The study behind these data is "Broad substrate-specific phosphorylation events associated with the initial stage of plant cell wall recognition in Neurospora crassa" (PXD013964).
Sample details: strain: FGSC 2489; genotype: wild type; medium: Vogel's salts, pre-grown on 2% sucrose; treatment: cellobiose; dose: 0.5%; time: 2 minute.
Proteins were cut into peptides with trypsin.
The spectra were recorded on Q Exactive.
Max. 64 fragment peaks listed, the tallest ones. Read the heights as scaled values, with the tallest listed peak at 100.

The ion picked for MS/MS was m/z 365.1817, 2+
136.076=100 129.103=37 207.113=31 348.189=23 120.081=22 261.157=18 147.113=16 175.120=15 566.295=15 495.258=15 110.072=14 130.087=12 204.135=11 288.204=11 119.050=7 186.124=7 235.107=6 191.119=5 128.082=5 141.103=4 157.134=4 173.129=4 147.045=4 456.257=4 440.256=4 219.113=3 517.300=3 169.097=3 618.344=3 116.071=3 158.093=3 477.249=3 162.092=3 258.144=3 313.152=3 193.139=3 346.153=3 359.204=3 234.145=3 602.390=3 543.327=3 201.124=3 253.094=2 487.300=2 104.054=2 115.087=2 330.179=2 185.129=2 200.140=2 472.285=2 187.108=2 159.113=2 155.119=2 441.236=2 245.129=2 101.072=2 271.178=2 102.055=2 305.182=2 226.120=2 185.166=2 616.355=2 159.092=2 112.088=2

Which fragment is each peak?
147.11 y1 +K, 204.14 y2 +G, 261.16 y3 +G, 348.19 y4 +S, 495.26 y5 +F, 566.30 y6 +A, 235.11 b2 +YA, 129.10 y1-H2O, 130.09 y1-NH3, 186.12 y2-H2O, 187.11 y2-NH3, 330.18 y4-H2O, 477.25 y5-H2O, 207.11 a2, 191.12 internal-AF-CO, 219.11 internal-AF, 120.08 imm. F, 136.08 imm. Y

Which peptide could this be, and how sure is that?
YAFSGGK (confidence 0.99)

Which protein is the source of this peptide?
Tryptophan--tRNA ligase, cytoplasmic (trp-5, Q1K6W9), residues 334 to 340.

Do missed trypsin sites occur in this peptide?
Missed cleavages: none.

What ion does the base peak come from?
The ion observed at m/z 136.076 is imm. Y. It represents the immonium ion of tyrosine.

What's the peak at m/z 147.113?
m/z 147.113 is labelled y1, which refers to the last residue (K), charge 1+.